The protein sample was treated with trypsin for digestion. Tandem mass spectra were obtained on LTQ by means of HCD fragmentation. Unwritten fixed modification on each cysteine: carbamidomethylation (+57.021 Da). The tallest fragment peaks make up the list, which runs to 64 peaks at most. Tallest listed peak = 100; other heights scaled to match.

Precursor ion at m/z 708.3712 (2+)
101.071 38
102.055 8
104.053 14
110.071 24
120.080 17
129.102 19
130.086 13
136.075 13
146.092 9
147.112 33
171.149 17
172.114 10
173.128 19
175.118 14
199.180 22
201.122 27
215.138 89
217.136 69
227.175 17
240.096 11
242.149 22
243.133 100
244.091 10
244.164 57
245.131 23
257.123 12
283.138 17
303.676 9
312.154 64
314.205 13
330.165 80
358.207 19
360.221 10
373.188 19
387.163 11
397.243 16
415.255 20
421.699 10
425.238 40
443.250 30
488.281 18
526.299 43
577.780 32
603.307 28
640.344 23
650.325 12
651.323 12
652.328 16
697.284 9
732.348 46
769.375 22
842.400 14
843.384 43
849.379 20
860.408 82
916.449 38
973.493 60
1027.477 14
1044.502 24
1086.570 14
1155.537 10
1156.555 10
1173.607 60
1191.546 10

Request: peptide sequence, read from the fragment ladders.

The precursor at m/z 708.3712, charge 2+, has a neutral mass of 1414.728 Da.

The y-ion series, read from the C-terminus, with a start of 19.018 (water plus a proton):
y1 147.112: +128.094 = K
y3 360.221: +213.109 = a gap consistent with G + R, or N + V
y4 488.281: +128.060 = Q
y5 603.307: +115.026 = D
y6 732.348: +129.041 = E
y7 860.408: +128.060 = Q
y8 973.493: +113.085 = L/I
y9 1086.570: +113.077 = L/I
y10 1173.607: +87.037 = S
Last y ion to MH+: 242.13 = a gap consistent with E + L/I, or K + N

The b series goes from the N-terminus, and its starting value is a proton (1.007):
b2 243.133: +242.126 = a gap consistent with E + L/I, or K + N
b3 330.165: +87.032 = S
b4 443.250: +113.085 = L/I

That gives (242.126 Da)SLLQEDQ(213.109 Da)K; these steps do not settle the rest. Mass does not tell L from I, so L stands for either.

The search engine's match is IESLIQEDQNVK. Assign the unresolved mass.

The gap of 242.126 is IE, calculated 242.127.
The gap of 213.109 is NV, calculated 213.111.
Its calculated mass is 1414.730 Da, and the precursor gives 1414.728.

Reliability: confident
Peak identities: {"243.133": "b2", "215.138": "a2", "860.408": "y7", "330.165": "b3", "312.154": "b3-H2O", "973.493": "y8", "1173.607": "y10", "732.348": "y6", "843.384": "y7-NH3", "425.238": "b4-H2O", "101.071": "imm Q", "147.112": "y1", "443.250": "b4", "603.307": "y5", "201.122": "int. SL", "242.149": "int. IQ", "199.180": "int. LI-CO", "415.255": "a4", "129.102": "y1-H2O", "173.128": "int. SL-CO", "488.281": "y4", "227.175": "int. LI", "842.400": "y7-H2O", "1086.570": "y9", "130.086": "y1-NH3", "314.205": "int. SLI", "421.699": "y7-H2O(2+)", "244.091": "int. DQ", "360.221": "y3", "102.055": "imm E"}